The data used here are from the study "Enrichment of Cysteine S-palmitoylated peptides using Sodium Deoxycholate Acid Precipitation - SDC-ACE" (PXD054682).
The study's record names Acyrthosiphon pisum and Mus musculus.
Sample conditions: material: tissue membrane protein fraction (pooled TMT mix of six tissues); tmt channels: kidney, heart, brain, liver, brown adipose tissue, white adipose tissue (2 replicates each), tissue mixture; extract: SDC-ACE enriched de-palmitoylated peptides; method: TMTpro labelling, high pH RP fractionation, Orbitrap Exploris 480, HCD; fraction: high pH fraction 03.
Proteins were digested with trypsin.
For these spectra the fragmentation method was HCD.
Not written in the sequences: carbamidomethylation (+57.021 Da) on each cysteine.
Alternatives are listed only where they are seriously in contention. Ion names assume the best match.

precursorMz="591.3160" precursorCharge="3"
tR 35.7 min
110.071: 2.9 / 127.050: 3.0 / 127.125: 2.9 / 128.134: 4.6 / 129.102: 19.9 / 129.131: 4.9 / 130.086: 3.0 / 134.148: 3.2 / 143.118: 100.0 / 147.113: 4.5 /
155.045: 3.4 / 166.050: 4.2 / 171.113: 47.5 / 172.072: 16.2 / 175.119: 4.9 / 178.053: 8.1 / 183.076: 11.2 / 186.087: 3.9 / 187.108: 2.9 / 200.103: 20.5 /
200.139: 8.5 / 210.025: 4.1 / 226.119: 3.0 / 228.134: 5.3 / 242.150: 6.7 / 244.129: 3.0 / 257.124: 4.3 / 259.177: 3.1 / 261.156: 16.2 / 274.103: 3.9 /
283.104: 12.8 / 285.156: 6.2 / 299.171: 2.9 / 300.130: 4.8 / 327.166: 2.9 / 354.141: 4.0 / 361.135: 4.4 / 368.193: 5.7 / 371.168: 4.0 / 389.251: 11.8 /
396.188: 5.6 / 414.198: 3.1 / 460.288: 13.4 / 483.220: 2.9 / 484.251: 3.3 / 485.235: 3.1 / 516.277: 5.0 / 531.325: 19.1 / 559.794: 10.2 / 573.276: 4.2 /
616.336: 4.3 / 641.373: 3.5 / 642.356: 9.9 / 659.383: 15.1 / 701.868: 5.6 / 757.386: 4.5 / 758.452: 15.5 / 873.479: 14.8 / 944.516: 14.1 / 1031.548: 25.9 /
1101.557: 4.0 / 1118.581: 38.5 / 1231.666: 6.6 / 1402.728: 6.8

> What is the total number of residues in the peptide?
18 residues.

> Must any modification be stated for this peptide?
No, none to report.

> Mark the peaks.
m/z 129.10: y_1-18
m/z 130.09: y_1-17
m/z 143.12: a_2
m/z 147.11: y_1
m/z 171.11: b_2
m/z 172.07: int GN
m/z 186.09: int QG
m/z 200.10: int AQ
m/z 200.14: int AK
m/z 228.13: int NL
m/z 242.15: b_3
m/z 244.13: y_2-17
m/z 257.12: int AQG
m/z 261.16: y_2
m/z 274.10: int SAD
m/z 285.16: int GNL
m/z 299.17: int VAQ
m/z 300.13: int QGN
m/z 361.14: int SSAD
m/z 371.17: int AQGN
m/z 389.25: y_3
m/z 414.20: int ADVQ
m/z 460.29: y_4
m/z 516.28: y_10^2+
m/z 531.33: y_5
m/z 559.79: y_11^2+
m/z 616.34: y_12^2+
m/z 642.36: y_6-17
m/z 659.38: y_6
m/z 701.87: y_14^2+
m/z 757.39: y_15-17^2+
m/z 758.45: y_7
m/z 873.48: y_8
m/z 944.52: y_9
m/z 1031.55: y_10
m/z 1101.56: y_11-17
m/z 1118.58: y_11
m/z 1231.67: y_12
m/z 1402.73: y_14

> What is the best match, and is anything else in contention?
AVAQGNLSSADVQAAKNK
Probability correct: 99%
Could also be: none